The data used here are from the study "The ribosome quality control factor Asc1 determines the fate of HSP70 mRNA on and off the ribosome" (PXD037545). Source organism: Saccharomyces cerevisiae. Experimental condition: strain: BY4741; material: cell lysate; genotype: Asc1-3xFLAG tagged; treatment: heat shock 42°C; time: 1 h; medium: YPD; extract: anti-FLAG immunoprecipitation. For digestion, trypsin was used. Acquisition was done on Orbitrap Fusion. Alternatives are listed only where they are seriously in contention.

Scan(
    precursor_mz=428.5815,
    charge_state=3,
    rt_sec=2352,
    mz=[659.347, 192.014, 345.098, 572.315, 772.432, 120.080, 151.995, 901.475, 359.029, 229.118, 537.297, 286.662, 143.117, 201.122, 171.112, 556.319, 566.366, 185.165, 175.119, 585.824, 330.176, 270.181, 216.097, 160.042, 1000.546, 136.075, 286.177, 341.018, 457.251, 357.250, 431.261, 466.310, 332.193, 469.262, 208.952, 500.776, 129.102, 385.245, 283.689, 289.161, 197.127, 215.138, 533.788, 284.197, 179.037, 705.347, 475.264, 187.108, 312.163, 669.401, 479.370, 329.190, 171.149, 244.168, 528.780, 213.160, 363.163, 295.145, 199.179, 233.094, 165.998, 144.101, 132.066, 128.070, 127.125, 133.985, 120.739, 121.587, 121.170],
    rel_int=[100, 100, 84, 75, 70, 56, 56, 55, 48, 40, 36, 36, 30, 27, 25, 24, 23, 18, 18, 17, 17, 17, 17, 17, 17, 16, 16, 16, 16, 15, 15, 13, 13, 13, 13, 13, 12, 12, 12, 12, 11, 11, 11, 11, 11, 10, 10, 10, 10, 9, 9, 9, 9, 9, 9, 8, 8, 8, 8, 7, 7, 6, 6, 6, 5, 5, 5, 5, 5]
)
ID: IGIVEISPK[+58.0055]GGR
Certainty: 75%
Measured neutral mass: 1282.723 Da
Ions assigned:
143.117: a2
171.112: b2
175.119: y1
270.181: internal-GIV
284.197: b3
286.662: y5++
289.161: y3
330.176: y6++
457.251: y4-H2O
475.264: y4
500.776: y9++
572.315: y5
585.824: y11++
659.347: y6
772.432: y7
901.475: y8
1000.546: y9